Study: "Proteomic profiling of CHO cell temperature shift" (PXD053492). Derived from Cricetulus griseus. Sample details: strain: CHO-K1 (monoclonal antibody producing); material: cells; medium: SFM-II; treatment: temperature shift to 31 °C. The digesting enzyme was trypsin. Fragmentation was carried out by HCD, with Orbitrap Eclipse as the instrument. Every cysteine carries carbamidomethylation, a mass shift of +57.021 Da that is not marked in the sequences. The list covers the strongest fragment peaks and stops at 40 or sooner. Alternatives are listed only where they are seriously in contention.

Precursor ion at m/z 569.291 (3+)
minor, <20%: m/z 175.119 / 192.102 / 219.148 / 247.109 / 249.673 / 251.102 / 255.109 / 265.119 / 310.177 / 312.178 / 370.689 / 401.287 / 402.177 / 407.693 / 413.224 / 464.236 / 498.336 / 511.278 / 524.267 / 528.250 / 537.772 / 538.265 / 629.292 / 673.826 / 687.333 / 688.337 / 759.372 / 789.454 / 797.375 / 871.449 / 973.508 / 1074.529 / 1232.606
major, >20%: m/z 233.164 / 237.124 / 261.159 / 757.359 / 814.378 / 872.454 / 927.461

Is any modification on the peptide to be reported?
No, nothing to report.

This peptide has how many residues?
Residue count: 16.

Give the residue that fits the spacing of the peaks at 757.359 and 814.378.
It works out to 57.019, which fits glycine (G) (residue mass 57.021).

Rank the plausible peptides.
1) IFVNGTFIGGATDTHR	high

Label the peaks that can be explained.
  175.119 y1
  312.178 y2
  413.224 y3
  528.250 y4
  629.292 y5
  757.359 y7
  814.378 y8
  407.693 y8++
  927.461 y9
  464.236 y9++
  1074.529 y10
  537.772 y10++
  1232.606 y12
  673.826 y13++
  261.159 b2
  233.164 a2

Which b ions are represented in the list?
b2.

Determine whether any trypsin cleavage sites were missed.
The peptide contains none.

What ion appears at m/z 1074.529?
The ion y10 accounts for m/z 1074.529: the last 10 residues (FIGGATDTHR), charge 1+.

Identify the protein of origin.
Glutaredoxin-2, mitochondrial (Glrx2, A0A8C2QQ11), residues 117 to 132 (other genes whose proteins hold it: 1).